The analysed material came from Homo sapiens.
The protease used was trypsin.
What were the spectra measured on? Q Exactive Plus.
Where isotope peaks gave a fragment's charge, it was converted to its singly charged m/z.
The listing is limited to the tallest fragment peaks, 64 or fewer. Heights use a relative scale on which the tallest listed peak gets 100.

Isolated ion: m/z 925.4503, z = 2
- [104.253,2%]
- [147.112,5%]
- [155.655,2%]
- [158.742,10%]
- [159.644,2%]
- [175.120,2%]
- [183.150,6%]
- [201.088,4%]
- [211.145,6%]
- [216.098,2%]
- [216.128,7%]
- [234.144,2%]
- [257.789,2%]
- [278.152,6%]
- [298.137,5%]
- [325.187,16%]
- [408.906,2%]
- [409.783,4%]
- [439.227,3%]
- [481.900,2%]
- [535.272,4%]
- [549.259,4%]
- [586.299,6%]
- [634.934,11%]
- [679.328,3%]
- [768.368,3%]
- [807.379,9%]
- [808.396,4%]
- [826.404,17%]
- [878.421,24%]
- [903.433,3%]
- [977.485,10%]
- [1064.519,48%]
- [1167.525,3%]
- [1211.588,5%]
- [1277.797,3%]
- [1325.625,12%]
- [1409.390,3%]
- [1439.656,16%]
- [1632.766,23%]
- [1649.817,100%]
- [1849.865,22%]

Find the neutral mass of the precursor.
1848.886 Da, obtained as 2 × (m/z − 1.00728).

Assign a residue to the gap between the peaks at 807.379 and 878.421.
A gap of 71.042 fits alanine (A), residue mass 71.037.

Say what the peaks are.
y14	1649.82
y9	1064.52
y7	878.42
y14-NH3	1632.77
y12	1439.66
PLN internal	325.19
y11	1325.63
y8	977.49
y6	807.38
PLNNF internal	586.30
y2	278.15
PL-CO internal	183.15
PL internal	211.15
y1	147.11
y10	1211.59
b3	298.14
b2	201.09
b7-H2O	768.37
y5	679.33
PLNN internal	439.23

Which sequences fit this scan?
EAPLNNFSVAQC[+57.0215]QLMK
Chance of being right: 0.99
Competing matches: none

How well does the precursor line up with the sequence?
The calculated m/z comes out at 925.4504, for an error of -0.1 ppm.

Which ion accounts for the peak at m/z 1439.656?
m/z 1439.656, ion y12, the last 12 residues (NNFSVAQCQLMK), charge 1+.

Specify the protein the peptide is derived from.
RAC-alpha serine/threonine-protein kinase (AKT1, P31749), residues 49 to 64.

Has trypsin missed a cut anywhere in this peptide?
No missed sites.